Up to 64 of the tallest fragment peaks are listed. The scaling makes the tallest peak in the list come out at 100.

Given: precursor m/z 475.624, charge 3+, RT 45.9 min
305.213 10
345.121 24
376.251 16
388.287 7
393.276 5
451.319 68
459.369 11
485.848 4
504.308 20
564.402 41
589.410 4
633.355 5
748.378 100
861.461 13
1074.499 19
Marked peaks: y1 +K(tmtpro) = 451.319; y2 +L = 564.402; b1 +(tmtpro)-A = 376.251; b2 +Q = 504.308; b3 +E = 633.355; b4 +D = 748.378; b5 +I = 861.461; intact tag = 305.213
Matches: {"(tmtpro)-AQEDILK(tmtpro)": "99%"}
Chemical formula: C51[13C]14H111N11[15N]4O19
Theoretical neutral mass: 1423.8532 Da
Intensity explained: 79%
Bond coverage: 6 of 6
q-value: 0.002
From protein: Band 4.1-like protein 2 (EPB41L2, O43491)
Protein positions: 637-643
Taxon: Homo sapiens
Neutral mass: 1423.850 Da

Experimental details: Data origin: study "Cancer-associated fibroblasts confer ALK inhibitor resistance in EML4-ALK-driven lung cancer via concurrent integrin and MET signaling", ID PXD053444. Sampled organism(s): Homo sapiens. Experimental condition: run type: fraction series; extract: whole proteome (no phospho-enrichment); tmt channels: vehicle (DMSO) or ALK inhibitor (AL1), monoculture or coculture with fibroblasts, 4 replicates each; fraction: 11. Protein digestion was performed with trypsin. The peptides were measured on Q Exactive.